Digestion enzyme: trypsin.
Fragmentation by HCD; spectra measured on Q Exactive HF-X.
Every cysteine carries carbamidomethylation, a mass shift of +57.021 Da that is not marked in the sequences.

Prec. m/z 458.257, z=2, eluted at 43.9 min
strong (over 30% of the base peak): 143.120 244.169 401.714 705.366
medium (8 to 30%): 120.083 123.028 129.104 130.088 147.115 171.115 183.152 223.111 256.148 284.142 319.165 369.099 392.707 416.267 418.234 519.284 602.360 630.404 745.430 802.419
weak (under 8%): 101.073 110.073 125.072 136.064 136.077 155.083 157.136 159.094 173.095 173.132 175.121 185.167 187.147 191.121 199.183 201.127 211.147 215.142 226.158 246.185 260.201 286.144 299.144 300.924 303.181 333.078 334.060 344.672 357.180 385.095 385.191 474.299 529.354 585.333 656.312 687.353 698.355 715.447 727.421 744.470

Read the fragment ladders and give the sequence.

The precursor is at m/z 458.257, its charge is 2+, and its neutral mass is 914.499 Da.

y fragments, read from the C-terminus, starting with one water and one proton (19.018):
y1 147.115: +128.097 = K
y3 319.165: +172.050 = perhaps D + G (order unknown)
y4 418.234: +99.069 = V
y5 519.284: +101.050 = T
y6 705.366: +186.082 = W
y7 802.419: +97.053 = P
Whole peptide (MH+) minus the last y ion: 113.09 = L/I

Result: LPWTV<172.050>K, incomplete where a mass is shown. L is written for L/I.

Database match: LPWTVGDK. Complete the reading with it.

- GD: calculated 172.048, observed 172.050
Whole peptide: calculated 914.486 Da, measured 914.499.

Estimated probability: 99%
Peaks accounted for:
- y1+, 147.115
- y3+, 319.165
- y4+, 418.234
- y5+, 519.284
- y6+, 705.366
- y7+, 802.419
- y7++, 401.714
- b2+, 211.147
- y1-H2O+, 129.104
- y1-NH3+, 130.088
- y6-H2O+, 687.353
- y6-NH3++, 344.672
- y7-H2O++, 392.707
- a2+, 183.152
- int. TV-CO, 173.132
- int. TV, 201.127
- int. PW-CO, 256.148
- int. PW, 284.142
- int. PWT, 385.191
- int. PWTVGD, 656.312
- imm(W), 159.094